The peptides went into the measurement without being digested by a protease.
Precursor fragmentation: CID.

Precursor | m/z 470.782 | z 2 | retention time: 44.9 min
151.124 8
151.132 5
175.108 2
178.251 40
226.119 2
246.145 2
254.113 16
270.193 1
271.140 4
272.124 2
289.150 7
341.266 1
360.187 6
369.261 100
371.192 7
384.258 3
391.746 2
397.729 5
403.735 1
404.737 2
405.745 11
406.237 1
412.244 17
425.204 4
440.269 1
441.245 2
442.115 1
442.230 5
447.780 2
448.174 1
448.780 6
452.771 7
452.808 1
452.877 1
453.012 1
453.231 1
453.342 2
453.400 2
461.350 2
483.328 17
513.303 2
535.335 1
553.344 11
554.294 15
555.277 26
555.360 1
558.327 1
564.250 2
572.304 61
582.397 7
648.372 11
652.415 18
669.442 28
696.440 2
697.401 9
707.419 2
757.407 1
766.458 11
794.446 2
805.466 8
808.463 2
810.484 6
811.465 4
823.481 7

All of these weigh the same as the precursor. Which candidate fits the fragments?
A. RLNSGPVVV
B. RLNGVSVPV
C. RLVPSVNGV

Answer: C
Matched ions (b and y): 3 for A, 3 for B and 10 for C.

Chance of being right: 99%
What each peak is: 175.108 [y2]; 270.193 [b2]; 271.140 [y3-H2O]; 272.124 [y3-NH3]; 289.150 [y3]; 341.266 [a3]; 369.261 [b3]; 371.192 [y4-NH3]; 412.244 [b8++]; 535.335 [b5-H2O]; 553.344 [b5]; 554.294 [y6-H2O]; 555.277 [y6-NH3]; 572.304 [y6]; 652.415 [b6]; 766.458 [b7]; 805.466 [b8-H2O]; 823.481 [b8]
Looks chimeric with: KLAAVVNNL, charge 2, m/z 471.29; its peaks: 246.145 [y2]; 360.187 [y3]; 384.258 [b4]; 483.328 [b5]; 558.327 [y5]; 582.397 [b6]; 696.440 [b7]; 810.484 [b8]